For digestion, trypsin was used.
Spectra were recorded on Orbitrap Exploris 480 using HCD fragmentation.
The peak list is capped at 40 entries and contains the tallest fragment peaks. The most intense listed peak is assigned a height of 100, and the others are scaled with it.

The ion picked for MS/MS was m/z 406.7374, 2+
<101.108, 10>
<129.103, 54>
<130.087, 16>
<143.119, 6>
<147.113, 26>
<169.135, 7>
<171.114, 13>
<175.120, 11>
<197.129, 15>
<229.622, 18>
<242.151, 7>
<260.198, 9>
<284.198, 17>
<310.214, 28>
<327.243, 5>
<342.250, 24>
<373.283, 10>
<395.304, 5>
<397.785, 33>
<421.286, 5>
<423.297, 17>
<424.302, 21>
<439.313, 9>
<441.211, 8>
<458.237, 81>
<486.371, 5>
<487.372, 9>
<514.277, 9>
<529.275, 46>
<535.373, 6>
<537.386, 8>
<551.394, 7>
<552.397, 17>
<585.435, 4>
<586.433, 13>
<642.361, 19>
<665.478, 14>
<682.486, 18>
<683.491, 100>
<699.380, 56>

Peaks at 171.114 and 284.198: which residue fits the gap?
Observed 113.084, residue mass 113.084, matched to leucine or isoleucine (L/I).

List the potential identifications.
{"LGLAPGER": "98%"}

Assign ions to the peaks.
- 143.119: a2
- 171.114: b2
- 175.120: y1
- 229.622: y4++
- 242.151: int GLA
- 284.198: b3
- 441.211: y4-NH3
- 458.237: y4
- 529.275: y5
- 642.361: y6
- 699.380: y7
Further peaks fit a co-eluting peptide: KPVIILK (2+, m/z 405.80): y1 147.113, y2 260.198, y3 373.283, b5 551.394, y5 585.435, y6 682.486